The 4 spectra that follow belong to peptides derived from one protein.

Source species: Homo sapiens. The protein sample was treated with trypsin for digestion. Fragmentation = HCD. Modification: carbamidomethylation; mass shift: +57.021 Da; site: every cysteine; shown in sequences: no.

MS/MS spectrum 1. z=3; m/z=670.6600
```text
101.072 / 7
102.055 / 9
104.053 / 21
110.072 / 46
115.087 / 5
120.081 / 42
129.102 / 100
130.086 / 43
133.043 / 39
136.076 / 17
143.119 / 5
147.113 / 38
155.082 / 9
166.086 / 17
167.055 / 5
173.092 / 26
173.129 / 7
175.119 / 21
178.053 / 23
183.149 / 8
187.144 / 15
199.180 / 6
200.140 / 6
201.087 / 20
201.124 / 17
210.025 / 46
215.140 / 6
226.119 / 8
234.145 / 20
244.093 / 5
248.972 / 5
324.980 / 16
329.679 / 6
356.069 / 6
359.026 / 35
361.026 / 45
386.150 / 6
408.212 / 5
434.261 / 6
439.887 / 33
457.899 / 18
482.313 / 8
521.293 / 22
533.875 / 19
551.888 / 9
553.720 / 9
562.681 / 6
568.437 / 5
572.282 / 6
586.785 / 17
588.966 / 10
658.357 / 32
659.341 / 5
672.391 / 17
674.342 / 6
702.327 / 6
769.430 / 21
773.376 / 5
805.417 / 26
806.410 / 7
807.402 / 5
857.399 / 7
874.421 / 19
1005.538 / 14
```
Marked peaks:
y1 147.113
y2 234.145
y4 434.261
y5 521.293
y6 658.357
y6++ 329.679
y7 805.417
y9 1005.538
b2 201.087
b6 702.327
b8 874.421
y1-H2O 129.102
y1-NH3 130.086
a2 173.092
imm(E) 102.055
imm(M) 104.053
imm(H) 110.072
imm(F) 120.081
imm(C(cam)) 133.043
Best candidate: AECNKVTAMSLFHSSLSK
Probability correct: 90%
Could also be: none in contention

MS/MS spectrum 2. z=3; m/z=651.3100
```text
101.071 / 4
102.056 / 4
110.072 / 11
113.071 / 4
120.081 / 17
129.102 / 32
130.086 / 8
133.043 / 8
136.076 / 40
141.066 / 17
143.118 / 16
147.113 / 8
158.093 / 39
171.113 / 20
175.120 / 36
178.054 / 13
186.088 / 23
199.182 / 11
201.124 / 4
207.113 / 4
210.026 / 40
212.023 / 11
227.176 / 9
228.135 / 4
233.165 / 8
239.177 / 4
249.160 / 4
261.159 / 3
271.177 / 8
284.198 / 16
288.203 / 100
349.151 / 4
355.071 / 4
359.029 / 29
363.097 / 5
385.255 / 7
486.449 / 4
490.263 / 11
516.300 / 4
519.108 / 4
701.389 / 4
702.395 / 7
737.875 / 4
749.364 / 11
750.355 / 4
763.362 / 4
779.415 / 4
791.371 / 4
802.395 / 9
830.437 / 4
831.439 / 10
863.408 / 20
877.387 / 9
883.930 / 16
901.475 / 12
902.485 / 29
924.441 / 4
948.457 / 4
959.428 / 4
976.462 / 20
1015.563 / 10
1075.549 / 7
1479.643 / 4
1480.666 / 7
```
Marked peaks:
y1 175.120
y2 288.203
y4 490.263
y6 749.364
y7 863.408
y9 1075.549
y12++ 737.875
y13++ 802.395
y14++ 883.930
b2 186.088
b3 349.151
b7 877.387
b8 976.462
y2-NH3 271.177
b8-NH3 959.428
a2 158.093
a8 948.457
int IN 228.135
int CSD 363.097
imm(E) 102.056
imm(C(cam)) 133.043
imm(Y) 136.076
Best candidate: NAYENREVINVCSDLR
Probability correct: 90%
Could also be: none in contention

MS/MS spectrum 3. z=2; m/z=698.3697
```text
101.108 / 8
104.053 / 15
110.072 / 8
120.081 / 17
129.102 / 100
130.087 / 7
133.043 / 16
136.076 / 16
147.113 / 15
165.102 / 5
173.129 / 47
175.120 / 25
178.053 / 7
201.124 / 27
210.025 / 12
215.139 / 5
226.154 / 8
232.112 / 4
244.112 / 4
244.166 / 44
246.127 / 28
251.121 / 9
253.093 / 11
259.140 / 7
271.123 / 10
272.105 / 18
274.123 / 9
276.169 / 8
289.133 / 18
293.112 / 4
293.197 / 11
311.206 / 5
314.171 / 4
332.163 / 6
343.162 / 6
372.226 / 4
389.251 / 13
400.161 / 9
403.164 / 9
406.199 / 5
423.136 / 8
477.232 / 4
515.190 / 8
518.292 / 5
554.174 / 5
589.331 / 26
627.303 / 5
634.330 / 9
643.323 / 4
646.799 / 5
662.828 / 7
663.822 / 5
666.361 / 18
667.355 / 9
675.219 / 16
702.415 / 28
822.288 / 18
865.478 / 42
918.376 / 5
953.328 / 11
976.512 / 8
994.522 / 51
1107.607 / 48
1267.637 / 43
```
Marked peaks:
y1 175.120
y2 276.169
y3 389.251
y4 518.292
y5 589.331
y6 702.415
y7 865.478
y8 994.522
y9 1107.607
y10 1267.637
b2 289.133
y2-NH3 259.140
y3-NH3 372.226
y8-H2O 976.512
b2-H2O 271.123
b2-NH3 272.105
a1 101.108
int LAE 314.171
int CIE 403.164
int IEY 406.199
int EYLA 477.232
imm(C(cam)) 133.043
imm(Y) 136.076
Best candidate: KCIEYLAELTR
Probability correct: 99%
Could also be: none in contention

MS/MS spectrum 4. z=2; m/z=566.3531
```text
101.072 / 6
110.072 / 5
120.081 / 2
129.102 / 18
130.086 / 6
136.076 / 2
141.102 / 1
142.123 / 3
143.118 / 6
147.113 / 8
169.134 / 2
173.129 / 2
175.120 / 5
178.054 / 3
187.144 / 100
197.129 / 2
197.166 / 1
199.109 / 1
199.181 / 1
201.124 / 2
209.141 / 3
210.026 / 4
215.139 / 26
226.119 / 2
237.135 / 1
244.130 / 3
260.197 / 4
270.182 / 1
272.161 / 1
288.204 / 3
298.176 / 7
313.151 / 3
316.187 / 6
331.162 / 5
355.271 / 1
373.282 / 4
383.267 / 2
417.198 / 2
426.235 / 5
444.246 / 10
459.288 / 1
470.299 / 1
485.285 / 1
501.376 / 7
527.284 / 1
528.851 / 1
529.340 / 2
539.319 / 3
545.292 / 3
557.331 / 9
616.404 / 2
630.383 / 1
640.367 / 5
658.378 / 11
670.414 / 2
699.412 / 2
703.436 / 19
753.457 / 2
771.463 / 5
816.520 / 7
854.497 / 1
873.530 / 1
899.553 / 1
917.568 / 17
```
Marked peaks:
y1 147.113
y2 260.197
y3 373.282
y4 501.376
y5 616.404
y6 703.436
y7 816.520
y8 917.568
y8++ 459.288
b2 215.139
b3 316.187
y1-H2O 129.102
y1-NH3 130.086
y3-H2O 355.271
y8-H2O 899.553
b2-H2O 197.129
b3-H2O 298.176
b8-H2O 854.497
a2 187.144
int IS-CO 173.129
int IS 201.124
int DK 244.130
int SDK-H2O 313.151
int SDK 331.162
int TISD 417.198
int ISDK 444.246
int DKLL 470.299
Best candidate: TLTISDKLLK
Probability correct: 99%
Could also be: none in contention

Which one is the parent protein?
Dynein axonemal heavy chain 1 (DNAH1, Q9P2D7).